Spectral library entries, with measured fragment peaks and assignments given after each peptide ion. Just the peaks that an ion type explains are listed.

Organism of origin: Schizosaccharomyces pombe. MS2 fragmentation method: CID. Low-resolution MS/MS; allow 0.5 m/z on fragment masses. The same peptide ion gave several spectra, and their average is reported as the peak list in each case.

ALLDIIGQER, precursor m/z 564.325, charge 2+
- 175.2/2 y1
- 185.1/4 b2
- 298.2/4 b3
- 304.2/11 y2
- 395.3/2 b4-H2O
- 413.3/12 b4
- 432.2/17 y3
- 433.4/2 y3 isotope
- 472.4/24 y8++
- 489.3/100 y4
- 490.3/7 y4 isotope
- 508.4/10 b5-H2O
- 509.3/2 b5-H2O isotope
- 526.3/41 b5
- 527.4/6 b5 isotope
- 555.0/40 prec-H2O++
- 602.3/70 y5
- 603.4/7 y5 isotope
- 611.4/4 a6
- 621.3/5 b6-H2O
- 639.4/49 b6
- 640.4/6 b6 isotope
- 696.4/11 b7
- 697.5/2 b7 isotope
- 715.5/16 y6
- 716.4/3 y6 isotope
- 824.4/10 b8
- 825.4/3 b8 isotope
- 830.5/32 y7
- 831.4/4 y7 isotope
- 943.5/19 y8
- 944.5/4 y8 isotope
- 953.5/6 b9
- 954.5/2 b9 isotope
Certainty: very high, 99%

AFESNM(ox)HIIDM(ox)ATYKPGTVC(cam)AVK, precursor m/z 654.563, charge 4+
- 219.1/2 b2
- 612.3/3 y11++
- 721.5/4 y13++
- 757.0/32 y20+++
- 778.8/10 y14++
- 794.1/41 y21-H2O+++ or y21-NH3+++
- 800.0/100 y21+++
- 831.5/2 y8
- 835.7/4 y15++
Certainty: very high, 99%

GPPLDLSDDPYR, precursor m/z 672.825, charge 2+
- 252.2/8 b3
- 435.3/100 y3
- 436.2/16 y3 isotope
- 480.2/23 b5
- 575.3/11 b6-H2O
- 593.4/24 b6
- 662.3/24 b7-H2O
- 663.9/100 prec-H2O++
- 665.4/12 y5
- 752.3/68 y6
- 753.3/15 y6 isotope
- 777.4/11 b8-H2O
- 795.4/16 b8
- 865.4/46 y7
- 866.5/19 y7 isotope
- 910.4/54 b9
- 911.5/11 b9 isotope
- 980.4/40 y8
- 981.4/18 y8 isotope
- 1093.6/10 y9
- 1190.6/77 y10
- 1191.7/24 y10 isotope
Certainty: very high, 99%